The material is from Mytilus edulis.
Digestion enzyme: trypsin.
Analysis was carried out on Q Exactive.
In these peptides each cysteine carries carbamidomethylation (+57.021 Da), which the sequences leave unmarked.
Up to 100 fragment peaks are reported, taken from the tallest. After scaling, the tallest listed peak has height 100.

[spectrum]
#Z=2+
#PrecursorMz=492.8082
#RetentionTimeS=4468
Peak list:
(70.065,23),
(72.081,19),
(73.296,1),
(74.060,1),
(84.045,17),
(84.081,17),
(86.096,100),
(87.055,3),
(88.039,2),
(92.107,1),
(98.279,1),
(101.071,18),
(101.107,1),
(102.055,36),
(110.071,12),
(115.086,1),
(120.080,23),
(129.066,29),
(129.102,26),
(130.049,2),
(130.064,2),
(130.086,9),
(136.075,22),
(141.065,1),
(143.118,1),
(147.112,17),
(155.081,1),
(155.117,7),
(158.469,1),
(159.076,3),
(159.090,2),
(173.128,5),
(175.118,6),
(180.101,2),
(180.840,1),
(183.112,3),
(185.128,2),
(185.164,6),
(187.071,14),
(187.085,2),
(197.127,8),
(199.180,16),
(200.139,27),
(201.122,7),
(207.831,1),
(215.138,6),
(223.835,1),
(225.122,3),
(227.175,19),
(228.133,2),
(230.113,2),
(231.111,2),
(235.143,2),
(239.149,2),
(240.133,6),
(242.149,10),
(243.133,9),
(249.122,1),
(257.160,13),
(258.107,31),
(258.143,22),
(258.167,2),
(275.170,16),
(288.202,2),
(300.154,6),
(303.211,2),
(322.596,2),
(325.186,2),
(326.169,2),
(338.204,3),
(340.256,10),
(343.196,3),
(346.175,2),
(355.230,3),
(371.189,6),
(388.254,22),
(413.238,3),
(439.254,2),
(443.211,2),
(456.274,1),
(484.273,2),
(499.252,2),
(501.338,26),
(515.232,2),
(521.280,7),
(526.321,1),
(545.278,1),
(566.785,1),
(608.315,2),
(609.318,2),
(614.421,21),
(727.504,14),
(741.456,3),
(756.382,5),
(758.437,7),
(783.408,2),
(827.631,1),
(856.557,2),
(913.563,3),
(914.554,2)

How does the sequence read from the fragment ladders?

The precursor sits at m/z 492.8082 with charge 2+, so the neutral mass is 983.602 Da.

Series: y; read from: C-terminus; start: water plus a proton (19.018):
y1 147.112: +128.094 = K
y2 275.170: +128.058 = Q
y3 388.254: +113.084 = L/I
y4 501.338: +113.084 = L/I
y5 614.421: +113.083 = L/I
y6 727.504: +113.083 = L/I
y7 856.557: +129.053 = E
y8 913.563: +57.006 = G
Spacing between the final y ion and MH+: 71.05 = A

The b series goes from the N-terminus, and its starting value is a proton (1.007):
b? 129.066: +128.059 = perhaps Q, or A + G (order unknown)
b? 258.107: +129.041 = E
b? 371.189: +113.082 = L/I
b? 484.273: +113.084 = L/I

AGELILIQK matches; calculated mass 983.602 Da. The steps do not tell L from I, so the letters chosen there are not shown by the ladders.

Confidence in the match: 99%
Ions assigned: imm E-H2O (84.045), imm K-NH3 (84.081), imm L/I (86.096), a2+ (101.071), imm K (101.107), imm E (102.055), b2+ (129.066), y1-H2O+ (129.102), y1-NH3+ (130.086), y1+ (147.112), int. GE-CO (159.076), int. GE (187.071), int. LI-CO (199.180), int. EL-CO (215.138), int. EL-H2O (225.122), int. LI (227.175), a3+ (230.113), int. IQ (242.149), int. EL (243.133), y2-H2O+ (257.160), b3+ (258.107), y2-NH3+ (258.143), y2+ (275.170), int. GEL (300.154), int. LIL (340.256), a4+ (343.196), int. LIQ (355.230), b4+ (371.189), y3+ (388.254), int. GELI (413.238), b5+ (484.273), y4+ (501.338), y5+ (614.421), y6+ (727.504), y7+ (856.557), y8+ (913.563)